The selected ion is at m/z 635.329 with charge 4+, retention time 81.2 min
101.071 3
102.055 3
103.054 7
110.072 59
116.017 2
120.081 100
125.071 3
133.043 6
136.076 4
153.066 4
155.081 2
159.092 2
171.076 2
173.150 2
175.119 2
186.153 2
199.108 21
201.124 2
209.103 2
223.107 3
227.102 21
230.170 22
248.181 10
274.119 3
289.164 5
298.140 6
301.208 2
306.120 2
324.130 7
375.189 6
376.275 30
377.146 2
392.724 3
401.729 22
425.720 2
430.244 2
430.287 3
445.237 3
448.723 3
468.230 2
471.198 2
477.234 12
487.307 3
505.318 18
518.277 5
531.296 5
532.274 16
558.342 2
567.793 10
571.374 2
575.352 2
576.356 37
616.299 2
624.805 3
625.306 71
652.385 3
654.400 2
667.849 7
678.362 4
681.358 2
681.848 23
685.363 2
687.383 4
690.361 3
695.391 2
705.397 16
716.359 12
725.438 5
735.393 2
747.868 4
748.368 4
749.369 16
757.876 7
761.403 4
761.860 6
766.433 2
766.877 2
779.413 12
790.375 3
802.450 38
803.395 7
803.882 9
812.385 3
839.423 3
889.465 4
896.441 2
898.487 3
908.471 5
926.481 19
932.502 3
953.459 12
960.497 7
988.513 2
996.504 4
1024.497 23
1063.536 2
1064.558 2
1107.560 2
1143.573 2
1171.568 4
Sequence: [TMT6plex]-AETFTFHADLC[Carbamidomethyl]TLPEAEK[TMT6plex] [very strong]
Mods: a TMT 6/10/11-plex tag on the N-terminus, carbamidomethylation on C11 and a TMT 6/10/11-plex tag on K18
Monoisotopic mass: 2537.2878 Da
Matched intensity: 70%
Backbone bonds with an ion: 16 of 17
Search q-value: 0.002
Protein match: Albumin (ALB, P49822)
Termini: one end was not made by the enzyme
Peak assignments: 102.06: imm E | 110.07: imm H | 120.08: imm F | 133.04: imm C(cam) | 199.11: int(PE-CO) | 209.10: int(HA) | 227.10: int(PE) | 230.17: cleaved tag | 298.14: int(PEA) | 301.21: b1 | 324.13: int(HAD) | 376.28: y1 | 392.72: y5-H2O(2+) | 401.73: y5(2+) | 471.20: int(FHAD) | 487.31: y2-H2O | 505.32: y2 | 531.30: b3 | 532.27: b7(2+) | 558.34: y3-H2O | 567.79: b8(2+) | 576.36: y3 | 616.30: b9-H2O(2+) | 625.31: b9(2+) | 678.36: b4 | 681.85: b10(2+) | 687.38: y4-H2O | 705.40: y4 | 761.40: b5-H2O | 761.86: b11(2+) | 779.41: b5 | 802.45: y5 | 812.39: b12(2+) | 898.49: a6 | 908.47: b6-H2O | 926.48: b6 | 1063.54: b7

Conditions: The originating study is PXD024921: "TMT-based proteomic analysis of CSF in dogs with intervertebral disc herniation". The material is from Canis lupus familiaris. The sample: material: cerebrospinal fluid; multiplexed groups: intervertebral disc herniation and healthy control, with pooled internal standard. Proteins were digested with trypsin. Run on Q Exactive Plus.